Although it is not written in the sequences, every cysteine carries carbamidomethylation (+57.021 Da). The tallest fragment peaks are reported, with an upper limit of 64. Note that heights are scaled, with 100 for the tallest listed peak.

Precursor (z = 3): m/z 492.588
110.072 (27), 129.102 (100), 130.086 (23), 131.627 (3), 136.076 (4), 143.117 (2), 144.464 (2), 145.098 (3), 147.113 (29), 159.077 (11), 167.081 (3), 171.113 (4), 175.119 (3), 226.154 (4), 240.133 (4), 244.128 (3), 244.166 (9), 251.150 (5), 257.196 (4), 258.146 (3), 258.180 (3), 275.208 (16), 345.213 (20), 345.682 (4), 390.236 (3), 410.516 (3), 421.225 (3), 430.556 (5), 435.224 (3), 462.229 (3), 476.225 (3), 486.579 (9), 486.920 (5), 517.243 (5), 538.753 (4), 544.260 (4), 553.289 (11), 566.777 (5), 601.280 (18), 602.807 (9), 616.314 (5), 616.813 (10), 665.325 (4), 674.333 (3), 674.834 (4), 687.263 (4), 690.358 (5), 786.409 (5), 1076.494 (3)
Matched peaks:
mz,ion
110.072,H immonium
129.102,y1-H2O
130.086,y1-NH3
136.076,Y immonium
143.117,internal-GL-CO
147.113,y1
159.077,b2
171.113,internal-GL
244.128,internal-KN[+0.9840]
244.166,a3
257.196,y2-H2O
258.146,b5(2+)
258.180,y2-NH3
275.208,y2
345.682,y5(2+)
390.236,y3
462.229,b9(2+)
486.579,p-H2O(3+)
486.920,p-NH3(3+)
538.753,y9(2+)
553.289,y4
601.280,b11(2+)
602.807,y10(2+)
665.325,b12(2+)
690.358,y5
786.409,b8
1076.494,y9
Ranking:
  TGLKN[+0.9840]GVDHYDKK | probable
PTMs: deamidation on N5; Monoisotopic mass: 1474.7416 Da; Explained intensity: 76%; Bond coverage: 9 of 12; Residues the ladder does not order: T1-G2, G6-D8

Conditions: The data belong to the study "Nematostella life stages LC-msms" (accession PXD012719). Sampled organism(s): Nematostella vectensis. Cleavage enzyme: trypsin. Instrument used: Q Exactive. Fragmentation used: HCD.